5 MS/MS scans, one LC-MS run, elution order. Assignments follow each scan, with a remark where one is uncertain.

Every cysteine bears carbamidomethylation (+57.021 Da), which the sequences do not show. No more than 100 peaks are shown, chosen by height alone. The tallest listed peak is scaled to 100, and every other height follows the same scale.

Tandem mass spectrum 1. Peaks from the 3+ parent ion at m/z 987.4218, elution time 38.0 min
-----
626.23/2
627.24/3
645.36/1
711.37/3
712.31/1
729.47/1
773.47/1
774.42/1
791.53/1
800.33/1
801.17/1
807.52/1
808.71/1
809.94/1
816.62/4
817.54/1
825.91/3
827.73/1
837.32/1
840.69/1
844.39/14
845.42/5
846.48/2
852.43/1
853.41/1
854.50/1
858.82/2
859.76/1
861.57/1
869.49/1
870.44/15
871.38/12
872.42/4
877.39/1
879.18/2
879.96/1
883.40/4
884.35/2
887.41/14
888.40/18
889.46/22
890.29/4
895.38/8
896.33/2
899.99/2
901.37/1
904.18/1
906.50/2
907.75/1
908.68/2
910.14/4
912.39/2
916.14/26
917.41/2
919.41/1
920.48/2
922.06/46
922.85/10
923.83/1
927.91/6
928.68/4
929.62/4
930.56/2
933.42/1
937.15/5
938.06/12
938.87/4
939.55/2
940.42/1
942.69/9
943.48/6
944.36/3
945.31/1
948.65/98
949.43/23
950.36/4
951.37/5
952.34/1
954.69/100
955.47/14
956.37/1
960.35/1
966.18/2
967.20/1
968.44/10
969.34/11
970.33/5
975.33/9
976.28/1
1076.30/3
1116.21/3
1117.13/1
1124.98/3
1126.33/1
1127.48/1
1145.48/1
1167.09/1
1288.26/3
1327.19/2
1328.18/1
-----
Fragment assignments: none made
Best match: unidentified

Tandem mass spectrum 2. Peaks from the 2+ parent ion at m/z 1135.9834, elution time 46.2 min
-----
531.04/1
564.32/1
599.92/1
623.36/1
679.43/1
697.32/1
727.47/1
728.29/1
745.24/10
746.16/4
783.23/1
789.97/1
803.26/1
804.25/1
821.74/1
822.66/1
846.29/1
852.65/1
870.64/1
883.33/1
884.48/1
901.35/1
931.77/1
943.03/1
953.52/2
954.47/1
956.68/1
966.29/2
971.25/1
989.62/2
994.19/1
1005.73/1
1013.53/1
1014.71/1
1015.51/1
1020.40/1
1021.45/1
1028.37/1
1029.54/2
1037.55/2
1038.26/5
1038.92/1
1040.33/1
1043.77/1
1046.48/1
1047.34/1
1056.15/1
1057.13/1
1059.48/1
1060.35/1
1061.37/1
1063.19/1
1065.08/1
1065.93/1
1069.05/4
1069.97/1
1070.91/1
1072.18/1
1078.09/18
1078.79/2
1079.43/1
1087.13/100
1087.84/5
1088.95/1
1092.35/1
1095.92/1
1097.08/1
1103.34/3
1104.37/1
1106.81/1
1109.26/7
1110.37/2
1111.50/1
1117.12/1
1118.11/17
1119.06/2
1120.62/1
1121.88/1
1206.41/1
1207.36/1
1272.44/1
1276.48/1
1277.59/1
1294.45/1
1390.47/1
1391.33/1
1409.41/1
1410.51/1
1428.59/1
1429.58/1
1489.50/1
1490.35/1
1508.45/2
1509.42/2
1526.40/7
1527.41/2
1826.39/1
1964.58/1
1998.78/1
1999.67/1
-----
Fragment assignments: 745.24 [y7], 1526.40 [b15], 1109.26 [y10-H2O], 966.29 [y20-H3PO4++], 1998.78 [b21-H3PO4], 1087.13 [parent-H3PO4++], 746.16 [y7 iso1], 1527.41 [b15 iso1], 1999.67 [b21-H3PO4 iso1]
Best match: (ac)-AESGGSSGSSQS(ph)PERPSSLADR (60%) / (ac)-AESGGSS(ph)GSSQSPERPSSLADR (10%) / (ac)-AESGGSSGS(ph)SQSPERPSSLADR (10%) / (ac)-AESGGSSGSS(ph)QSPERPSSLADR (5%)
The peaks do not settle the modification site.

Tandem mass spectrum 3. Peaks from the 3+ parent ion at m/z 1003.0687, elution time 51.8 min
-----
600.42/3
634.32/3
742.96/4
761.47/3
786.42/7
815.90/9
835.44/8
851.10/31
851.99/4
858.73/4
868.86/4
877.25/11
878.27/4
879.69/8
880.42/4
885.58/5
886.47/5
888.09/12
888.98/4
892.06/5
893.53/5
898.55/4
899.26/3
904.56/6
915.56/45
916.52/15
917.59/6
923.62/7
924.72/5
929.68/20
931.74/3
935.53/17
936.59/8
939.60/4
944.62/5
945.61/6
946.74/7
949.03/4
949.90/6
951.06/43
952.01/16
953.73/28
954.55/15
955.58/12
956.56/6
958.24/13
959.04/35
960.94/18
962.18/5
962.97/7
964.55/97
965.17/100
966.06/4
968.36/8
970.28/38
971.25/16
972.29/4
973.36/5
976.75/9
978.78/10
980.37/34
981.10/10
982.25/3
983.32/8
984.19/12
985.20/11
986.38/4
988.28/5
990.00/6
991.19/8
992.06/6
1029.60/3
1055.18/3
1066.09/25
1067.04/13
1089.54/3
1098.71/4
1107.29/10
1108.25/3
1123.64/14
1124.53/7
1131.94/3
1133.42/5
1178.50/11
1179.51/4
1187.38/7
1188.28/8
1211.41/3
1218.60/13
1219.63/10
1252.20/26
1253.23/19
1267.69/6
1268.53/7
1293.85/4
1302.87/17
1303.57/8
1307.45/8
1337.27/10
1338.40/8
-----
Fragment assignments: 877.25 [y7], 1107.29 [y9], 1307.45 [y11], 1029.60 [b9], 851.10 [b15++], 915.56 [b16++], 951.06 [b17++], 1066.09 [b19++], 1123.64 [b20++], 1252.20 [b22++], 1302.87 [b23++], 1337.27 [b24-H3PO4++], 1178.50 [y10 or b21-H2O++], 970.28 [parent-H3PO4+++], 878.27 [y7 iso1], 1108.25 [y9 iso1]
Best match: SEEKPETVEEEDRAAEATEDQETS(ph)MS (75%) / SEEKPETVEEEDRAAEATEDQET(ph)SMS (15%) / SEEKPETVEEEDRAAEATEDQETSMS(ph) (5%)
The peaks do not settle the modification site.

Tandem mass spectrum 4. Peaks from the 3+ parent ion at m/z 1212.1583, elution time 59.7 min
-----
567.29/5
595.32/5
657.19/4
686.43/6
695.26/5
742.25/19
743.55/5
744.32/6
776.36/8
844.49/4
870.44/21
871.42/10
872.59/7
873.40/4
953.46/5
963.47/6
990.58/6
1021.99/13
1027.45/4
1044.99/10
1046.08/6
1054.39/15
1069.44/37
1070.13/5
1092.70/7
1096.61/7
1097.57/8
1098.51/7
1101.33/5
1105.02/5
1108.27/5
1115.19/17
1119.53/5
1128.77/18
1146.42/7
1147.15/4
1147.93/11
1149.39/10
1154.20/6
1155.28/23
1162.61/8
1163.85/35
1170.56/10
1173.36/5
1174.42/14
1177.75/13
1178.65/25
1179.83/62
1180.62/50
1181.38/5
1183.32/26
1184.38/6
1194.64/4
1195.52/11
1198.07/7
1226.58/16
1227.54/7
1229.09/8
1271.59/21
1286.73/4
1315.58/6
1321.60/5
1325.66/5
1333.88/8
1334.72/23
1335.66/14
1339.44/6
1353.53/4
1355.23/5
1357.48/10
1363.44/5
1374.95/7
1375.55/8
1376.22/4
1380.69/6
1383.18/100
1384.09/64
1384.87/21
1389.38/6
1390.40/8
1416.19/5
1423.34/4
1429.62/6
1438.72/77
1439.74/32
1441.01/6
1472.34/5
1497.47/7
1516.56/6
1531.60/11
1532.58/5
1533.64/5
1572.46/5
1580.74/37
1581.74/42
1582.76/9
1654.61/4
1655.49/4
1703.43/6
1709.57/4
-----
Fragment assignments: 776.36 [y7], 1044.99 [y18++], 1226.58 [y21++], 1334.72 [y23++], 1383.18 [y24++], 1021.99 [y27+++], 1580.74 [y28++], 742.25 [b7], 870.44 [b8], 1054.39 [b10], 1183.32 [b11], 1531.60 [y28-H3PO4++], 1128.77 [y19++ or y20-H3PO4++], 1177.75 [y20++ or y21-H3PO4++], 1179.83 [parent-H3PO4+++], 871.42 [b8 iso1], 1184.38 [b11 iso1]
Best match: VMDEPAVQPSEPVS(ph)PSCDYDTETDEAKEDDAK (80%)

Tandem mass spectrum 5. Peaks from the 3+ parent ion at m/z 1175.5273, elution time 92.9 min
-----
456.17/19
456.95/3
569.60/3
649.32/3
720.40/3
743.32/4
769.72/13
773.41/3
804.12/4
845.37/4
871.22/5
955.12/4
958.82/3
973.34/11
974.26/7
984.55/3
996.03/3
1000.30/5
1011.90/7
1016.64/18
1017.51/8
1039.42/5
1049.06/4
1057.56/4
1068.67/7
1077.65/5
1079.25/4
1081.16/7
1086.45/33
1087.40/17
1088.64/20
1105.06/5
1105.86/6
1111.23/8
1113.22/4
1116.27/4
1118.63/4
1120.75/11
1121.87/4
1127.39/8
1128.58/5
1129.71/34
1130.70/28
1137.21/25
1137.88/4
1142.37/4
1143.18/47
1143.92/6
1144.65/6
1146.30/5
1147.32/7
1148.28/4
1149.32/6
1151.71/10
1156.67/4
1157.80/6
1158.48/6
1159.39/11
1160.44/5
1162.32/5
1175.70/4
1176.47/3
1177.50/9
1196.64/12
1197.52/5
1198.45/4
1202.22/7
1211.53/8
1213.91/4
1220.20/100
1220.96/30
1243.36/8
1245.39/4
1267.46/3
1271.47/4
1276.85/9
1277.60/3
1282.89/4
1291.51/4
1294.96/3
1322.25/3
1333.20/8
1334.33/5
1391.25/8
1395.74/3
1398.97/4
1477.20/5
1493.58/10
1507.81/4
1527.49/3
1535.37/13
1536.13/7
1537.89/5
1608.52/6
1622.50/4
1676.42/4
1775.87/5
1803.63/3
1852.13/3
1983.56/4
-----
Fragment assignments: 456.17 [y4], 984.55 [y9], 1196.64 [y11], 1537.89 [y14], 769.72 [y14++], 1016.64 [y18++], 1129.71 [y20++], 1220.20 [y21++], 1276.85 [y22++], 1333.20 [y23++], 973.34 [b8], 1086.45 [b9], 1267.46 [b10], 1493.58 [b12], 1535.37 [b26++], 1120.75 [y20-H2O++], 1143.18 [parent-H3PO4+++], 974.26 [b8 iso1], 1087.40 [b9 iso1], 1197.52 [y11 iso1]
Best match: LQCDVEDIIT(ph)PEPETS(ph)PPFPDLSSQLPPSR (85%) / LQCDVEDIIT(ph)PEPET(ph)SPPFPDLSSQLPPSR (5%)
The peaks do not settle the modification site.
PTMs: phosphorylation on T10 and phosphorylation on S16; Elemental formula: C147H232N36O58P2S

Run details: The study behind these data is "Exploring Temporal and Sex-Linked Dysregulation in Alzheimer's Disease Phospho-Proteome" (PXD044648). The sample was sourced from Mus musculus. Sample conditions: material: hippocampus; time: 9 months of age; extract: TiO2-enriched phosphopeptides. Digestion was done with trypsin. The fragmentation method was CID, and the measurements were made on LTQ Orbitrap Elite. Fragment m/z values are accurate only to about 0.5.